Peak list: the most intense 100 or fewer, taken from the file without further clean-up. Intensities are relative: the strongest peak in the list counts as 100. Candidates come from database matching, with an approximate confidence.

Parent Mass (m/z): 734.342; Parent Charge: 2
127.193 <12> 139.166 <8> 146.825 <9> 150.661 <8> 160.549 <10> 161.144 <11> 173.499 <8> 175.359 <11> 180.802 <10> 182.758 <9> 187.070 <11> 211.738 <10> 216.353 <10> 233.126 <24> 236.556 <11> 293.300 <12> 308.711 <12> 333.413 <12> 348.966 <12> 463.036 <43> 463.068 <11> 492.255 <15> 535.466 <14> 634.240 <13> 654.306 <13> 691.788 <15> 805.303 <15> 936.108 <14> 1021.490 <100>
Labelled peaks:
492.26  y4
1021.49  y9
187.07  b2
Candidate sequences:
- GEPYSEEAISVMR [strong, 90%]
Monoisotopic mass: 1466.6711 Da | Share of listed intensity explained: 27% | Backbone bonds with an ion: 3 of 12 | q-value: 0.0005 | Measured neutral mass: 1466.669 Da

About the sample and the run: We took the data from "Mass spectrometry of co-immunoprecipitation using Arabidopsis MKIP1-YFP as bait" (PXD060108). Taxon: Arabidopsis thaliana. The sample: strain: Col-0; extract: anti-YFP co-immunoprecipitate. The protein sample was treated with trypsin for digestion. Acquired on Q Exactive. Fragment m/z values are singly charged equivalents where a charge could be assigned, and as recorded otherwise.